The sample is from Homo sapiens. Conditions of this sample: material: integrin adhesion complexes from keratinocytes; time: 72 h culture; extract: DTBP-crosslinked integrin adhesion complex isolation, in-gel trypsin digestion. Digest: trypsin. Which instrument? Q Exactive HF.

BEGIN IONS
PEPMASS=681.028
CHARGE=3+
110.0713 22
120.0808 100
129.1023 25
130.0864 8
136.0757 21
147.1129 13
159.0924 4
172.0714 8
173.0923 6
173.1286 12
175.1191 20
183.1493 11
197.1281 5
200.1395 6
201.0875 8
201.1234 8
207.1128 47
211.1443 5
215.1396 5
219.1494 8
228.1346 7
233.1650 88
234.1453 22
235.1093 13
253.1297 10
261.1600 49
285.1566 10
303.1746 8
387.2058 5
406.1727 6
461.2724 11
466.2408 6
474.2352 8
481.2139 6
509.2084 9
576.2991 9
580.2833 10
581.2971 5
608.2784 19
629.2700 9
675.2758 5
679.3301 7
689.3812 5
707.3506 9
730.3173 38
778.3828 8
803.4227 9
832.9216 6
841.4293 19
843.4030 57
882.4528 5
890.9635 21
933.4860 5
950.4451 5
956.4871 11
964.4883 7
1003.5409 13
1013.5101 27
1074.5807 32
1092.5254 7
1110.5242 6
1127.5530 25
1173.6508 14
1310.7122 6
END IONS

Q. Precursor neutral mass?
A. It comes to 2040.062 Da, via (m/z − 1.00728) × 3.

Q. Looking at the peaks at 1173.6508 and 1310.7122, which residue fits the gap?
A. Gap 137.0614: histidine (H), residue mass 137.0589.

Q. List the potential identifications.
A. LFVGAENHVASLNLDNISK
Posterior probability: 0.99

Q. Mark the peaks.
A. 147.1129 (y1); 234.1453 (y2); 461.2724 (y4); 576.2991 (y5); 689.3812 (y6); 803.4227 (y7); 1003.5409 (y9); 1074.5807 (y10); 1173.6508 (y11); 1310.7122 (y12); 841.4293 (y16++); 890.9635 (y17++); 261.1600 (b2); 129.1023 (y1-H2O); 130.0864 (y1-NH3); 832.9216 (y16-NH3++); 882.4528 (y17-NH3++); 233.1650 (a2); 173.0923 (internal AE-CO); 173.1286 (internal SL-CO); 200.1395 (internal LN-CO); 201.0875 (internal AE); 201.1234 (internal SL); 228.1346 (internal LN); 110.0713 (imm. H); 120.0808 (imm. F)

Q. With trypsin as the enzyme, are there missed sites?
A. The peptide contains none.